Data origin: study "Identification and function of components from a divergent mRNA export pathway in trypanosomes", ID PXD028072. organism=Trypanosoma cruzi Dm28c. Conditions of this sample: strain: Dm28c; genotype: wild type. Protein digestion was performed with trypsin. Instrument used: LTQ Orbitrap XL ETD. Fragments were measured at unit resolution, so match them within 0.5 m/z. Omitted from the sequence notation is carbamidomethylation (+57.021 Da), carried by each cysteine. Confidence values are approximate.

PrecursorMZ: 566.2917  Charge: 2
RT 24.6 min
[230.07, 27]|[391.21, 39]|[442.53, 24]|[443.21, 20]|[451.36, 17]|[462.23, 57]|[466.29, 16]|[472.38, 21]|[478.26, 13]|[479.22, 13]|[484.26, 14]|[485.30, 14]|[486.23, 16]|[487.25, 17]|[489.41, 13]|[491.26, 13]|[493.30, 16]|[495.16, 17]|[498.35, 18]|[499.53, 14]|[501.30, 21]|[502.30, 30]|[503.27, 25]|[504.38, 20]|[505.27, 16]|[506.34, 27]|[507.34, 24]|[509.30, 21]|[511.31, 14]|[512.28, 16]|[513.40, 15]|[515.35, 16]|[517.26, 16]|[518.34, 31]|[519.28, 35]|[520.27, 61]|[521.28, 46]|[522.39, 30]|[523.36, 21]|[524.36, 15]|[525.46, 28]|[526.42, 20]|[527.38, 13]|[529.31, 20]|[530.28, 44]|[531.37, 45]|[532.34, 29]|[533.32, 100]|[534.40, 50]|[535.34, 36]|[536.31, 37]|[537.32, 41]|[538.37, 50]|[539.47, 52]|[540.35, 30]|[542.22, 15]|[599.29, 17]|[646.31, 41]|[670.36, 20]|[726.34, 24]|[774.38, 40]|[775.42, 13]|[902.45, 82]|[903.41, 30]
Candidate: TQQQLAASER (confidence 99%)
Modifications: none; Formula: C45H78N16O18; Backbone bonds with an ion: 6 of 9; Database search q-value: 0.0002; Organism: Trypanosoma cruzi
Assigned peaks: y3+ +SER 391.21, y4+ +A 462.23, y5+ +A 533.32, y6+ +L 646.31, y7+ +Q 774.38, y8+ +Q 902.45, b2+ +TQ 230.07, b4+ +QQ 486.23, b5+ +L 599.29, b6+ +A 670.36, y7+ M+1 775.42, y8+ M+1 903.41